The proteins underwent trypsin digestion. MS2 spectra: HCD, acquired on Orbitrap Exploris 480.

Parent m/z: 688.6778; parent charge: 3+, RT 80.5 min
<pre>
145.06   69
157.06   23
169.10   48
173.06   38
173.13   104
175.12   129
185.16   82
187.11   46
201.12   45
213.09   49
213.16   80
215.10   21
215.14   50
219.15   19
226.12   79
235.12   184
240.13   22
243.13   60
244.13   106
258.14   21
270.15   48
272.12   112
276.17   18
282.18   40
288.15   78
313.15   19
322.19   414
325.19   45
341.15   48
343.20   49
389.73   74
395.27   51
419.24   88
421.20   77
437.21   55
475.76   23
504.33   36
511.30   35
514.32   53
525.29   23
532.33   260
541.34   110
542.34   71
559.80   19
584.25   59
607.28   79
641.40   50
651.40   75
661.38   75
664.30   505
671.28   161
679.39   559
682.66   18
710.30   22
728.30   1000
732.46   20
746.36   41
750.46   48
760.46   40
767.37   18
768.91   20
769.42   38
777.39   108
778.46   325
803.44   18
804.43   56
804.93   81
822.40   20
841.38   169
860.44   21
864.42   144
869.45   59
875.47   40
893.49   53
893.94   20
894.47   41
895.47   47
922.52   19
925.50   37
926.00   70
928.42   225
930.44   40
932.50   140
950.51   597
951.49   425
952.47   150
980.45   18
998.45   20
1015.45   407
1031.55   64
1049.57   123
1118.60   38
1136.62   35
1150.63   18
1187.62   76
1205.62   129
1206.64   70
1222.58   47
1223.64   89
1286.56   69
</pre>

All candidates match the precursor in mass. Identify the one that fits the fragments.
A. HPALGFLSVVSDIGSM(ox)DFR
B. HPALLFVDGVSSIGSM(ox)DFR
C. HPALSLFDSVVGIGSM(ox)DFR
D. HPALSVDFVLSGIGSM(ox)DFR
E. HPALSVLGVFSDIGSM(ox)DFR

The answer is B.

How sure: firm
Identified fragments: 175.12 [y1], 322.19 [y2], 437.21 [y3], 584.25 [y4], 671.28 [y5], 728.30 [y6], 841.38 [y7], 421.20 [y7²⁺], 928.42 [y8], 1015.45 [y9], 1286.56 [y12], 235.12 [b2], 419.24 [b4], 532.33 [b5], 679.39 [b6], 778.46 [b7], 389.73 [b7²⁺], 893.49 [b8], 950.51 [b9], 475.76 [b9²⁺], 1049.57 [b10], 525.29 [b10²⁺], 1136.62 [b11], 1223.64 [b12], 607.28 [y5-CH4SO], 664.30 [y6-CH4SO], 710.30 [y6-H2O], 777.39 [y7-CH4SO], 864.42 [y8-CH4SO], 288.15 [b3-H2O], 514.32 [b5-H2O], 661.38 [b6-H2O], 760.46 [b7-H2O], 875.47 [b8-H2O], 932.50 [b9-H2O], 1118.60 [b11-H2O], 559.80 [b11-H2O²⁺], 1205.62 [b12-H2O], 504.33 [a5], 750.46 [a7], 922.52 [a9], 145.06 [int GS], 169.10 [int PA], 173.06 [int DG], 173.13 [int SI-CO], 187.11 [int VS], 201.12 [int SI], 215.10 [int VD], 226.12 [int GVS-H2O], 240.13 [int SIG-H2O], 244.13 [int GVS], 258.14 [int SIG], 272.12 [int VDG], 282.18 [int PAL], 395.27 [int PALL], 542.34 [int PALLF], 641.40 [int PALLFV]